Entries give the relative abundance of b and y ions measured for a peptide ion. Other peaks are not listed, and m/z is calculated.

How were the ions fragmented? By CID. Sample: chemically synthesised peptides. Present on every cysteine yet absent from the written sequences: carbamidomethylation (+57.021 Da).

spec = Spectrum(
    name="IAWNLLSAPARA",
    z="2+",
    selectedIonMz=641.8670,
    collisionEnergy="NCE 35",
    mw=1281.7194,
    peak_mz=[414.246,572.315,685.399,485.251,485.283,598.335,869.488,711.419,597.343,549.806,798.451,798.483,912.526,1098.605,371.208,246.156,1037.578,343.203,585.325,1169.643,317.193,966.541,185.128],
    height=[100,86,69,63,63,35,33,31,31,22,21,21,12,8,2,2,2,2,1,1,1,1,1],
    assignment=["y4","y6","y7","b4","y5","b5","b8","b6","b11++","y10++","b7","y8","y9","y10","b3","y2","b10","y7++","y11++","y11","y3","b9","b2"]
)

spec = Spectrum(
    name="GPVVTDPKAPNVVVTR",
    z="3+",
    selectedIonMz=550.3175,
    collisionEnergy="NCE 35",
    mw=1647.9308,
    peak_mz=[648.867,698.401,747.936,540.830,569.293,598.343,392.737,353.218,474.303,254.150,588.325,375.235,454.266,637.859,865.478,855.505,784.468,573.372,687.393,687.415,428.256,276.167,794.441,481.769,433.243,538.790,1076.573,237.655,1175.642,737.917,287.190,175.119,155.081,666.346,1080.652,796.462,983.600,962.531,344.211,188.121,1274.710,1195.679],
    height=[100,37,21,17,11,9,9,8,8,8,6,5,4,4,4,3,3,2,1,1,1,1,1,1,1,1,1,1,1,1,1,1,1,1,1,1,1,1,1,1,1,1],
    assignment=["y12++","y13++","y14++","y10++","b6","y11++","y7++","b4","y4","b3","b12++","y3","b5","b13++","b9","y8","y7","y5","b14++","y6","y8++","y2","b8","b10++","b9++","b11++","b11","y4++","b12","b15++","y5++","y1","b2","b7","y10","y15++","y9","b10","y6++","y3++","b13","y11"]
)

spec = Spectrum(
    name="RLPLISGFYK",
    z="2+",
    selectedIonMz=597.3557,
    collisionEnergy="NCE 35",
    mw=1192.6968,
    peak_mz=[884.535,1047.599,737.467,310.176,480.329,924.519,680.445,514.266,1037.603,714.382,457.245,270.192,524.303,442.771,462.763,601.298,827.466,369.237,297.210,593.413,340.726,519.305,367.245,414.237,301.153],
    height=[100,60,37,31,20,19,12,12,10,8,7,5,4,3,2,2,2,1,1,1,1,1,1,1,1],
    assignment=["b8","b9","b7","y2","b4","y8","b6","y4","y9","y6","y3","b2","b9++","b8++","y8++","y5","y7","b7++","b5++","b5","b6++","y9++","b3","y7++","y5++"]
)

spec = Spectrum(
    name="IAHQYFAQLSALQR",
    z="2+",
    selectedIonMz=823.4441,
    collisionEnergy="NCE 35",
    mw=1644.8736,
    peak_mz=[731.383,1196.642,1033.579,815.473,886.510,1324.701,574.331,1072.557,687.415,760.378,613.309,959.473,487.299,766.902,1159.589,450.246,322.187,416.211,416.262,831.415,1343.711,1471.769,1230.627,303.178,662.854,1461.760,736.388,580.298,615.817,480.240,536.782,1532.797,672.359,517.293],
    height=[100,67,57,47,38,35,32,26,23,21,18,17,17,14,13,12,10,8,8,7,7,6,5,3,3,1,1,1,1,1,1,1,1,1],
    assignment=["y12++","y10","y9","y7","y8","y11","y5","b9","y6","b6","b5","b8","y4","y13++","b10","b4","b3","b7++","y3","b7","b12","b13","b11","y2","y11++","y12","b13++","b10++","b11++","b8++","b9++","y13","b12++","y9++"]
)

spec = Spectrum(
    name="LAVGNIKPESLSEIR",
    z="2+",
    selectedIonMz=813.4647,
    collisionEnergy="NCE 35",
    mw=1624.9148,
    peak_mz=[930.489,1058.584,721.404,671.870,1171.668,568.345,704.394,1338.726,288.203,756.923,1342.733,455.261,643.359,696.440,1285.711,922.536,529.796,833.436,1451.810,504.278,617.362,1122.652,1441.801,793.493,505.287,417.222,417.246,341.218,1209.684,284.197,1009.568,726.409,586.338,397.250,465.748,605.346,669.867,1512.838],
    height=[100,41,20,12,9,7,7,6,6,4,4,4,3,3,2,2,2,2,2,2,2,1,1,1,1,1,1,1,1,1,1,1,1,1,1,1,1,1],
    assignment=["y8","y9","y13++","y12++","y10","b6","y6","b13","y2","y14++","y12","b5","y11++","b7","y11","b9","y9++","y7","b14","y4","y5","b11","y13","b8","b10++","y7++","y3","b4","b12","b3","b10","b14++","y10++","b8++","y8++","b12++","b13++","y14"]
)